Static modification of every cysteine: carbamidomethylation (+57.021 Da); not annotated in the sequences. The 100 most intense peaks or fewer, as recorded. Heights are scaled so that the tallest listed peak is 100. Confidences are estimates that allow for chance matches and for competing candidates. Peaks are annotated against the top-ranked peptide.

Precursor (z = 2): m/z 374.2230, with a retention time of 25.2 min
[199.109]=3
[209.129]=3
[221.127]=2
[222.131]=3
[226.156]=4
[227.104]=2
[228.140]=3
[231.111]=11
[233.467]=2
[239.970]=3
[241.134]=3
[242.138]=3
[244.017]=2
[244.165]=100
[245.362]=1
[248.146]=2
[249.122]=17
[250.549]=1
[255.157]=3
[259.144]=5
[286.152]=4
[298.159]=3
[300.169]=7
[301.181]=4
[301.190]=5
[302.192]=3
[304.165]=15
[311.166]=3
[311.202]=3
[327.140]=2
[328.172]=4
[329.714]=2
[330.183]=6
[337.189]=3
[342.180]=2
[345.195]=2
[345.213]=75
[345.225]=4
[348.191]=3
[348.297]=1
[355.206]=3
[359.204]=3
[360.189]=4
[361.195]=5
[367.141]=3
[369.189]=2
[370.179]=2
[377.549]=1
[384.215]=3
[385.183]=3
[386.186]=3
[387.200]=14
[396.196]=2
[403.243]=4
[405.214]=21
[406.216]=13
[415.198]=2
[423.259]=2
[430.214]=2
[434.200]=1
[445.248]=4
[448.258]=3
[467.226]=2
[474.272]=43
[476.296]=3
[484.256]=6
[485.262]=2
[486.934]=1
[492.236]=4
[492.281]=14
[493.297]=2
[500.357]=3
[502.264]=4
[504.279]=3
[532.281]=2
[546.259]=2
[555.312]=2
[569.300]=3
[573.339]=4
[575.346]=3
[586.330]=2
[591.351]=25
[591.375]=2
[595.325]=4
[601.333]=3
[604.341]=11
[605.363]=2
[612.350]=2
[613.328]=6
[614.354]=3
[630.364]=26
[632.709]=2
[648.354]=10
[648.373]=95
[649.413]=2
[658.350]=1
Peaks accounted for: {"244.165": "y2+", "345.213": "y3+", "492.281": "y4+", "591.351": "y5+", "648.373": "y6+", "504.279": "b5+", "601.333": "b6+", "226.156": "y2-H2O+", "474.272": "y4-H2O+", "573.339": "y5-H2O+", "630.364": "y6-H2O+", "199.109": "int TP", "221.127": "int FT-CO", "231.111": "int FT-H2O", "249.122": "int FT", "304.165": "int GVF", "330.183": "int VFT-H2O", "348.191": "int VFT", "405.214": "int GVFT"}
Best match: VGVFTPK (confidence 99%)
Formula: C36H58N8O9
Monoisotopic mass: 746.4327 Da
Error: -1.6 ppm
Matched intensity: 65%
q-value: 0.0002
Organism: Caulobacter vibrioides
Order not shown by the fragments: none

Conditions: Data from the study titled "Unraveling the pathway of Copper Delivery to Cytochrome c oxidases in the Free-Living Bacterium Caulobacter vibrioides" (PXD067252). The sample under study is from Caulobacter vibrioides NA1000. Recorded for this sample: strain: NA1000; material: whole cells. Protein cleavage by trypsin. The mass spectrometer used for acquisition was timsTOF Pro.